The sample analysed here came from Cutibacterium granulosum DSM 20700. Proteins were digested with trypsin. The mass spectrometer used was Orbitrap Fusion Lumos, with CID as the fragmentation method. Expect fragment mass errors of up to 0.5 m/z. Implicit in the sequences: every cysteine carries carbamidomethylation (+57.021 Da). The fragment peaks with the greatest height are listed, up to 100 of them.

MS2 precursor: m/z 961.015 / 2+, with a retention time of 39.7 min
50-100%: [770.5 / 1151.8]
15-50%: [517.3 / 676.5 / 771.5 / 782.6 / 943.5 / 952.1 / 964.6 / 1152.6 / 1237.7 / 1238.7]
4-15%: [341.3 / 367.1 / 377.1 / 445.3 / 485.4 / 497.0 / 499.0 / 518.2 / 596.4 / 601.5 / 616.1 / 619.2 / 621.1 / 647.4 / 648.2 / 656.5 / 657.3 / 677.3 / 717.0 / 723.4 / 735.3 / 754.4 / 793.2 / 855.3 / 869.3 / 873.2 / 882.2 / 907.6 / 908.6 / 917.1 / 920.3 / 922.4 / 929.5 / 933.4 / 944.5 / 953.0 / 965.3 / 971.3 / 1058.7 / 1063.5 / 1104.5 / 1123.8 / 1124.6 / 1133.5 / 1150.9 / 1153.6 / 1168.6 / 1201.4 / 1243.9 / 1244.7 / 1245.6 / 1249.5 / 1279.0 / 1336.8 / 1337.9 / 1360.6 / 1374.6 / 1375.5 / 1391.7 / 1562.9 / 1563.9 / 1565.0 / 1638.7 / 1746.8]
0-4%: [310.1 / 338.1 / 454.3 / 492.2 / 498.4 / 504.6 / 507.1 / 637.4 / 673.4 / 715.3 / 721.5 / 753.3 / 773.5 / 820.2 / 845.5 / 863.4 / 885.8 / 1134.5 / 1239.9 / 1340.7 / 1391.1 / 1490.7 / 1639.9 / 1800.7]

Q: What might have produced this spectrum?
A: TGSLPEVSSVGHPGVTLQR, very high

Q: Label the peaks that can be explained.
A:
  770.5 y7
  1151.8 b12
  771.5 b8
  964.6 y9
  952.1 precursor-H2O++
  1152.6 b12 iso1
  517.3 y4
  1237.7 y12
  1336.8 y13
  907.6 y8
  754.4 b8-NH3
  929.5 a10
  1563.9 y15 iso1
  882.2 y17++
  341.3 b4-H2O
  1337.9 y13 iso1
  1562.9 y15
  908.6 y8 iso1
  673.4 y6

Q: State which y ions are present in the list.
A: y4, y6, y7, y8, y9, y12, y13, y15 and y17.

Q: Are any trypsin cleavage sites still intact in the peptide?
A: Count: 0.

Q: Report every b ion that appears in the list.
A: b8 and b12.